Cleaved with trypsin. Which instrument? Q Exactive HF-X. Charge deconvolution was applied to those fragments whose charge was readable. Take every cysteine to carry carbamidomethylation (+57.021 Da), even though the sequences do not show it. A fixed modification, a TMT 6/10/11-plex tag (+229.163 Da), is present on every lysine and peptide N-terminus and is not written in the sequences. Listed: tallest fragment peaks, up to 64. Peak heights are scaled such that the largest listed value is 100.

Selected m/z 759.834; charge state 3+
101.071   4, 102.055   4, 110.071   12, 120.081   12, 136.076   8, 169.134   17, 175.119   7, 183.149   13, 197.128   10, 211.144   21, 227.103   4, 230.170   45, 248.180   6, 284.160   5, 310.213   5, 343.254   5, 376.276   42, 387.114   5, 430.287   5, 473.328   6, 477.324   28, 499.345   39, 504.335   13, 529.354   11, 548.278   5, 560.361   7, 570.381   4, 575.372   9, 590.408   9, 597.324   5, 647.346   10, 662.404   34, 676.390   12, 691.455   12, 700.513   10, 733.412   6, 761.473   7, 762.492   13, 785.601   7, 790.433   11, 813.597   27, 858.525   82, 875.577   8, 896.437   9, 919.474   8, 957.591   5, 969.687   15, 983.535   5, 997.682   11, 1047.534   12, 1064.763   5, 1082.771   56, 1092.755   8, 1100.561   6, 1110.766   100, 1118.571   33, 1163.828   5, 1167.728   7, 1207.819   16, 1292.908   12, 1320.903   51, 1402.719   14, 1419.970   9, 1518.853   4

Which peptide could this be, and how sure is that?
LKLPSIPLVPVSAQK
Confidence: almost certain

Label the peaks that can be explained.
b6 (1110.766); y6 (858.525); a6 (1082.771); b8 (1320.903); intact tag (230.170); y1 (376.276); b5^2 (499.345); y4 (662.404); b3 (813.597); int. LP (211.144); int. VP-CO (169.134); b7 (1207.819); a5 (969.687); int. LP-CO (183.149); y2 (504.335); a8 (1292.908); b5 (997.682); b2 (700.513); int. VP (197.128); y3 (575.372); b9 (1419.970); b6-H2O (1092.755); a3 (785.601); y9 (1167.728); y5 (761.473); b1 (343.254); int. PVS (284.160); int. PLV (310.213); y7 (957.591); imm(Q) (101.071)

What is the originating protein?
Mitochondrial import receptor subunit TOM34 (TOMM34, Q15785), residues 142 to 156.

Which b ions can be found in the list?
b1, b2, b3, b5, b6, b7, b8 and b9.

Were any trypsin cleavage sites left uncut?
The chain stayed uncut after K2, which makes 1.